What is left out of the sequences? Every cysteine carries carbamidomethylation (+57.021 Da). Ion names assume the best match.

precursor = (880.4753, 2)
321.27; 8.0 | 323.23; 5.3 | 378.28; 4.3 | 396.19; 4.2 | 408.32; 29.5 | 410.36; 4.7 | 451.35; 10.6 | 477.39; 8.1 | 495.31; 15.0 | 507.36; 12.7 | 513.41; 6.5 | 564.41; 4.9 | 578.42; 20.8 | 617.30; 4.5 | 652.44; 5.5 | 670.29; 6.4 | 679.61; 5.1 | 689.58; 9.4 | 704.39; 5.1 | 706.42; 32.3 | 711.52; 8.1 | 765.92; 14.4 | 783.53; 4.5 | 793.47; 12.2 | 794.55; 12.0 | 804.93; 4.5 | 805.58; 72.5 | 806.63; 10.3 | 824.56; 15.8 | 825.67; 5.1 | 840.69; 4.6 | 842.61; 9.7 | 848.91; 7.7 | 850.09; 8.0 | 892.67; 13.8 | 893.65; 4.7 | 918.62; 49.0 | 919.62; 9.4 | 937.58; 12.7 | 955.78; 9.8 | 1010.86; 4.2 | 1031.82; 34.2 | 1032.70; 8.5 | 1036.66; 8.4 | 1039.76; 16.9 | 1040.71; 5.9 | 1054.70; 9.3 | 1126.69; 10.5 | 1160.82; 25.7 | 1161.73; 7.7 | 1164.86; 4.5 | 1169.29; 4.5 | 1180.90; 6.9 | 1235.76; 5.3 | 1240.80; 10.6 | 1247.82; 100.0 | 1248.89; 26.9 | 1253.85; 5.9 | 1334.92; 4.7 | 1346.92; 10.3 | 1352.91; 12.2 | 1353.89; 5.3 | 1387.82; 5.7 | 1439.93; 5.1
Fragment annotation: 321.27 is y3 | 408.32 is y4 | 507.36 is y5 | 578.42 is y6 | 706.42 is y7 | 805.58 is y8 | 918.62 is y9 | 1031.82 is y10 | 1160.82 is y11 | 1247.82 is y12 | 1346.92 is y13 | 513.41 is b6 | 842.61 is b9 | 955.78 is b10 | 1054.70 is b11 | 1253.85 is b13 | 1352.91 is b14 | 1439.93 is b15 | 396.19 is b5-18 | 495.31 is b6-18 | 711.52 is b8-18 | 824.56 is b9-18 | 937.58 is b10-18 | 1036.66 is b11-18 | 1164.86 is b12-18 | 1235.76 is b13-18 | 1334.92 is b14-18 | 806.63 is y8 isotope | 825.67 is b9-18 isotope | 919.62 is y9 isotope | 1032.70 is y10 isotope | 1161.73 is y11 isotope | 1248.89 is y12 isotope | 1353.89 is b14 isotope
Peptide: TAGPSVSELIVQAVSSSK (confidence 0.99)
Modifications: none; Molecular formula: C75H130N20O28; Error: -0.2 ppm; Intensity explained: 73%; Bonds covered: 11 of 17; Species: Ovis aries; Neutral mass: 1758.936 Da; Residues whose order the peaks leave open: T1-S5, S16-K18

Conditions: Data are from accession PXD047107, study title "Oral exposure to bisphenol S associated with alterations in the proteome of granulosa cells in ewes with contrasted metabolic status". The sample analysed here came from Ovis aries. Experimental condition: strain: Ile-de-France; material: granulosa cells from preovulatory follicles; fraction: gel band 3. The protease here was trypsin. Instrument: LTQ Orbitrap Velos. Fragment masses are of low resolution, good to about 0.5 m/z.